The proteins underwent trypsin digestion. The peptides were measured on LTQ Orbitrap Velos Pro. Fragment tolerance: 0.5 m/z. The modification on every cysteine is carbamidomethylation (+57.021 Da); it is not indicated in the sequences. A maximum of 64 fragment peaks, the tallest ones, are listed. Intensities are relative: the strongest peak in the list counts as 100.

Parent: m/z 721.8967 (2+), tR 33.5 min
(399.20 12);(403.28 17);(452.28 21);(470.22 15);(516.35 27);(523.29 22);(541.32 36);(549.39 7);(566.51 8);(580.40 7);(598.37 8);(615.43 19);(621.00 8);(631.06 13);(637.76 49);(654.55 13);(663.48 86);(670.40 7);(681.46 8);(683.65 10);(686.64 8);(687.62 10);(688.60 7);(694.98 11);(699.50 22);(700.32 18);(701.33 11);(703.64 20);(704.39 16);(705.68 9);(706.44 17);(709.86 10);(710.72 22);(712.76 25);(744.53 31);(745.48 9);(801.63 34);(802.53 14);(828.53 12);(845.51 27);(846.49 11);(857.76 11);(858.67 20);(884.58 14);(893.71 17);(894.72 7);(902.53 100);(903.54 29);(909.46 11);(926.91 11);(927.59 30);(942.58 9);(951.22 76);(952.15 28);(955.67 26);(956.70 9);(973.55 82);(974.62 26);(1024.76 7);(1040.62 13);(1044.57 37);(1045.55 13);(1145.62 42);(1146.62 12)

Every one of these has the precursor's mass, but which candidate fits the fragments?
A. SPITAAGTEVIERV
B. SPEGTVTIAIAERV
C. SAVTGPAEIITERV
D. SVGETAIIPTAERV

SPITAAGTEVIERV, labeled A. Per candidate, the matched b and y ions number 18 for A, 3 for B, 3 for C and 3 for D.

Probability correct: 0.99
Assigned peaks:
m/z 403.28: y3
m/z 516.35: y4
m/z 615.43: y5
m/z 744.53: y6
m/z 845.51: y7
m/z 902.53: y8
m/z 973.55: y9
m/z 1044.57: y10
m/z 1145.62: y11
m/z 399.20: b4
m/z 470.22: b5
m/z 541.32: b6
m/z 699.50: b8
m/z 927.59: b10
m/z 1040.62: b11
m/z 663.48: b13^2
m/z 452.28: b5-18
m/z 523.29: b6-18
m/z 580.40: b7-18
m/z 681.46: b8-18
m/z 909.46: b10-18
m/z 828.53: b9 or y7-17
m/z 745.48: y6 iso1
m/z 846.49: y7 iso1
m/z 903.54: y8 iso1
m/z 974.62: y9 iso1
m/z 1045.55: y10 iso1
m/z 1146.62: y11 iso1